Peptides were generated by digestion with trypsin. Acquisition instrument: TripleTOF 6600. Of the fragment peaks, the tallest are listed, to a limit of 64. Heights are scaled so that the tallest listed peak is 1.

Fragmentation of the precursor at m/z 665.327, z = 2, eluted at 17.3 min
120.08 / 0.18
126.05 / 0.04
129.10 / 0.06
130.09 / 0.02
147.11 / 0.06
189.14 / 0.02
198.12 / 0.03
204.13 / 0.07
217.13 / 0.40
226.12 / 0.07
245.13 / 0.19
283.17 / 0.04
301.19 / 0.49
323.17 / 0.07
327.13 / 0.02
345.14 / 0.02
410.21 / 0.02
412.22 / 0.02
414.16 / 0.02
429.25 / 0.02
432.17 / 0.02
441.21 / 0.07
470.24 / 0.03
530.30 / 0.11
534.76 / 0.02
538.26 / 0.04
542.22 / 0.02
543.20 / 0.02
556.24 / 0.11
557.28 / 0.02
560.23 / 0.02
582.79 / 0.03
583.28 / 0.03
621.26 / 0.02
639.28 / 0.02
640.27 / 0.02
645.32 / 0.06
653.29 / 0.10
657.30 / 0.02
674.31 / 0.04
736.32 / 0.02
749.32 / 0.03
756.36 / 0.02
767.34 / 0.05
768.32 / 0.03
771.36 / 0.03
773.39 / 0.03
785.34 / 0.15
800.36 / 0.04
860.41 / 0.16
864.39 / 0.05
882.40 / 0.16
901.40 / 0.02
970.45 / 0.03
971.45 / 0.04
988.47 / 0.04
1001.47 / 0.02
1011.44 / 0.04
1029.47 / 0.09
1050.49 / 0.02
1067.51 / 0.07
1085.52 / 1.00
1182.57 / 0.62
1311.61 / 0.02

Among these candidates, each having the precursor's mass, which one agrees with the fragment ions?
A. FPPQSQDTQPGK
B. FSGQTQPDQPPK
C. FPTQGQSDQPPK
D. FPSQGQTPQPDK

FPPQSQDTQPGK (A). Matched b and y ion counts: 17 for A, 2 for B, 4 for C and 5 for D.

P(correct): 0.99
What each peak is: 147.11 (y1); 204.13 (y2); 301.19 (y3); 429.25 (y4); 530.30 (y5); 645.32 (y6); 773.39 (y7); 860.41 (y8); 988.47 (y9); 1085.52 (y10); 1182.57 (y11); 245.13 (b2); 470.24 (b4); 557.28 (b5); 800.36 (b7); 901.40 (b8); 1029.47 (b9); 129.10 (y1-18); 130.09 (y1-17); 412.22 (y4-17); 756.36 (y7-17); 971.45 (y9-17); 1067.51 (y10-18); 534.76 (y10-17^2+); 582.79 (y11-18^2+); 583.28 (y11-17^2+); 217.13 (a2); 1001.47 (a9); 198.12 (int PQ-28); 226.12 (int PQ); 323.17 (int PPQ); 410.21 (int PPQS); 432.17 (int SQDT); 441.21 (int PQSQ); 556.24 (int PQSQD); 653.29 (int PPQSQD); 120.08 (F immonium)